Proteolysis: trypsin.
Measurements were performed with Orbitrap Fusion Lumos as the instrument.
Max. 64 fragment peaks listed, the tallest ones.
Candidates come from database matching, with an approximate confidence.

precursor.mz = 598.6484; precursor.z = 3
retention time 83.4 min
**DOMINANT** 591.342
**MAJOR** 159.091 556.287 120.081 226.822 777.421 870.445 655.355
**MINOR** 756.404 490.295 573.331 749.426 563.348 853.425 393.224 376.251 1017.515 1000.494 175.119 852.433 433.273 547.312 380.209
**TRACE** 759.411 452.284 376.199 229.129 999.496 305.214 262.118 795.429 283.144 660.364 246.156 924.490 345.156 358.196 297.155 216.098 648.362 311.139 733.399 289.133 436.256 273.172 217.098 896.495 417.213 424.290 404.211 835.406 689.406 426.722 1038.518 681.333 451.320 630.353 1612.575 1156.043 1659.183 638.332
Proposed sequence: (tmtpro)-AGGTWFNTVYFAR - confident
Mods: a TMTpro tag on the N-terminus
Molecular formula: C79[13C]7H121N19[15N]2O21
Calculated mass: 1792.9221 Da
Precursor mass error: +0.7 ppm
Bonds covered: 12 of 12
Organism: Bdellovibrio bacteriovorus
Order not fixed by the main ion series: none
Labelled peaks: y1+ = 175.119, y2+ = 246.156, y3+ = 393.224, y4+ = 556.287, y5+ = 655.355, y6+ = 756.404, y7+ = 870.445, y8+ = 1017.515, y11++ = 681.333, b1+ = 376.251, b2+ = 433.273, b3+ = 490.295, b4+ = 591.342, b5+ = 777.421, b6+ = 924.490, y2-NH3+ = 229.129, y3-NH3+ = 376.199, y5-NH3+ = 638.332, y7-H2O+ = 852.433, y7-NH3+ = 853.425, y7-H2O++ = 426.722, y8-H2O+ = 999.496, y8-NH3+ = 1000.494, b4-H2O+ = 573.331, b5-H2O+ = 759.411, a4+ = 563.348, a5+ = 749.426, a6+ = 896.495, NT internal = 216.098, FN internal = 262.118, YF-CO internal = 283.144, YF internal = 311.139, GTW internal = 345.156, Imm-F = 120.081, Imm-W = 159.091, cleaved tag = 305.214